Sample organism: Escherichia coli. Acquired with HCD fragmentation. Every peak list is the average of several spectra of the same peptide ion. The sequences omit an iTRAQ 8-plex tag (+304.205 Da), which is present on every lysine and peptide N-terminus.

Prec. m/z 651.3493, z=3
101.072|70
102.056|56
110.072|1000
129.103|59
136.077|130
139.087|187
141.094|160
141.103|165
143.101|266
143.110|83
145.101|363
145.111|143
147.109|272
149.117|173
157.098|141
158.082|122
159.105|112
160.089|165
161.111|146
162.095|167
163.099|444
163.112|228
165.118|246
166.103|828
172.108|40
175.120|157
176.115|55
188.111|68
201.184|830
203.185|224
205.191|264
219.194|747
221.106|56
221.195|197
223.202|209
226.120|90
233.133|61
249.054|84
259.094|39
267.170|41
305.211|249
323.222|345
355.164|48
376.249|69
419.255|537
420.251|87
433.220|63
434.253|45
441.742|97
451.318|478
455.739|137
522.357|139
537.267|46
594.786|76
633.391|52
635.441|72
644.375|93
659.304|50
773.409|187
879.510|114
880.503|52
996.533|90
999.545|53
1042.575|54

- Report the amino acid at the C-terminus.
  Lysine, i.e. K.

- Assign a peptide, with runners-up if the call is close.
  NPQEHYN(deam)ELAK, probability 99%

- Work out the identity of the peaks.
  H immonium at 110.072, b(1) at 419.255, y(1) at 451.318, cleaved tag at 305.211, b(4) at 773.409, y(2) at 522.357, b(5)++ at 455.739, Y immonium at 136.077, y(5) at 879.510, b(3) at 644.375, b(1) isotope at 420.251, b(7)++ at 594.786, y(3) at 635.441, Q immonium at 101.072, E immonium at 102.056, y(6) at 1042.575, y(5) isotope at 880.503, b(8)++ at 659.304, int(PQE) at 355.164, b(6)++ at 537.267

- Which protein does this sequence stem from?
  Phosphoglucomutase (pgm, P36938), residues 428 to 438.

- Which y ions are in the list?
  y1, y2, y3, y5 and y6.

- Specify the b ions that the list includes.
  b1, b3, b4, b5, b6, b7 and b8.

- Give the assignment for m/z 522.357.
  At m/z 522.357 the ion is y(2), which denotes the last 2 residues (AK), charge 1+.